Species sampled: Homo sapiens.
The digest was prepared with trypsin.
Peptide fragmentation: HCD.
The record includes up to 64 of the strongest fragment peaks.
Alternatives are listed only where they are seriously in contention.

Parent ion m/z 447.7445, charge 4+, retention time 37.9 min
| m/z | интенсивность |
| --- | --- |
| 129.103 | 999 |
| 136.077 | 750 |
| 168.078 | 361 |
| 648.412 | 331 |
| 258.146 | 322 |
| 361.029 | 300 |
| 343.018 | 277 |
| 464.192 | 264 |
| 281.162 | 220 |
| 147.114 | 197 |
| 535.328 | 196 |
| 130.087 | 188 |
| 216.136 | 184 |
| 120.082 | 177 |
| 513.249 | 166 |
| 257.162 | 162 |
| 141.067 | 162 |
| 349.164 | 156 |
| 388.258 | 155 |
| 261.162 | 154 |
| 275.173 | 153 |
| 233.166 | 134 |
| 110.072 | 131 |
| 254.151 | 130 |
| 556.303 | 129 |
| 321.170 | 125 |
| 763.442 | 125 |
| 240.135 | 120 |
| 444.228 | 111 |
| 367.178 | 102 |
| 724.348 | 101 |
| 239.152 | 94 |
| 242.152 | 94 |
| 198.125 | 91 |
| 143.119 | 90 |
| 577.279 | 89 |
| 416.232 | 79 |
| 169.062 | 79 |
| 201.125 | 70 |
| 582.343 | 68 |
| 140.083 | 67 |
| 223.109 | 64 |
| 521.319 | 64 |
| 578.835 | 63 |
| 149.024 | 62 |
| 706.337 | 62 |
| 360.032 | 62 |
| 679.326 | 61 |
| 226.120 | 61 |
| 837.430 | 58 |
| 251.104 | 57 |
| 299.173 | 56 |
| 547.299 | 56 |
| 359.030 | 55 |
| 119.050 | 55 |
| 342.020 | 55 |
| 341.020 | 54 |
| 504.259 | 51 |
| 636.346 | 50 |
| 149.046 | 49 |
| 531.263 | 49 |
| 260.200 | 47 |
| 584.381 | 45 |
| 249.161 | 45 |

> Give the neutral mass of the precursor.
The expression (m/z − 1.00728) × 4 evaluates to 1786.949 Da.

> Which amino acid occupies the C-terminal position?
K (lysine).

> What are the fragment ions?
110.072,H immonium
120.082,F immonium
129.103,y1-H2O
130.087,y1-NH3
136.077,Y immonium
147.114,y1
168.078,b2-H2O
169.062,b2-NH3
198.125,int SK-H2O
216.136,int SK
223.109,int YS-CO
233.166,int LF-CO
242.152,int IQ
251.104,int YS
257.162,y2-H2O
258.146,y2-NH3
261.162,int LF
275.173,y2
281.162,b3-H2O
299.173,b3
349.164,int PGGH
388.258,y3
444.228,b4-H2O
464.192,int PGGHN(+0.98)
504.259,b10-H2O^2+
513.249,int HN(+0.98)LF
531.263,b5-H2O
535.328,y4
556.303,y10^2+
577.279,int PGGHN(+0.98)L
648.412,y5
763.442,y6

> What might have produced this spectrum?
- QGIYSKPGGHN(+0.98)LFIQK (0.99)

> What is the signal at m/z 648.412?
That peak, m/z 648.412, is y5: the last 5 residues (LFIQK), charge 1+.

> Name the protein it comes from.
Guanylate-binding protein 5 (GBP5, Q96PP8), residues 422 to 437.